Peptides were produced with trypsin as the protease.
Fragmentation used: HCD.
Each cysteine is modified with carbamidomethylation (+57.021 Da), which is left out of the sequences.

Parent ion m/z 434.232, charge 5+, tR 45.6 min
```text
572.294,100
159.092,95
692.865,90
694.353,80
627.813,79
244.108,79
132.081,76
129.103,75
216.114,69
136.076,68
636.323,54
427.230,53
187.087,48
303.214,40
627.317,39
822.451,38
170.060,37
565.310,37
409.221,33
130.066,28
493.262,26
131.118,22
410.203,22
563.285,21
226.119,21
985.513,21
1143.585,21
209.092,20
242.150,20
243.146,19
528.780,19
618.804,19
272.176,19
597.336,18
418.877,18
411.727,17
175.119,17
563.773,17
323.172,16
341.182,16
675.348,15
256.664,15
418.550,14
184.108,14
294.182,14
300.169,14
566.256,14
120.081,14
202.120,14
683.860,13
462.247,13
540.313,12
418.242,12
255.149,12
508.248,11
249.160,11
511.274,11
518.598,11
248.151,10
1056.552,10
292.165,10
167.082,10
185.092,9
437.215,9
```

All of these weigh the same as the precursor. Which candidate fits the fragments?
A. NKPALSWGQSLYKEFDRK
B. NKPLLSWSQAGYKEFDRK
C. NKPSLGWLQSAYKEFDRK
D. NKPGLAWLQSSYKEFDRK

Answer C: NKPSLGWLQSAYKEFDRK. Per candidate, the matched b and y ions number 9 for A, 10 for B, 19 for C and 9 for D.

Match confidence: very strong, 99%
Fragment ions: immonium F 120.081, y1-H2O+ 129.103, immonium Y 136.076, immonium W 159.092, internal PS-H2O 167.082, internal PS 185.092, internal GW-CO 216.114, b2-NH3+ 226.119, internal LQ 242.150, b2+ 243.146, internal GW 244.108, internal WL-CO 272.176, internal YK 292.165, internal WL 300.169, y2+ 303.214, b3-NH3+ 323.172, b4-H2O+ 409.221, b4-NH3+ 410.203, y6++ 411.727, y3+ 418.242, b4+ 427.230, y11+++ 462.247, y7++ 493.262, y8++ 528.780, b5+ 540.313, y9-H2O++ 563.285, y4+ 565.310, y9++ 572.294, b6+ 597.336, y10-H2O++ 627.317, y10-NH3++ 627.813, y10++ 636.323, y11-H2O++ 683.860, y11++ 692.865, y5+ 694.353, y6+ 822.451, y7+ 985.513, y8+ 1056.552, y9+ 1143.585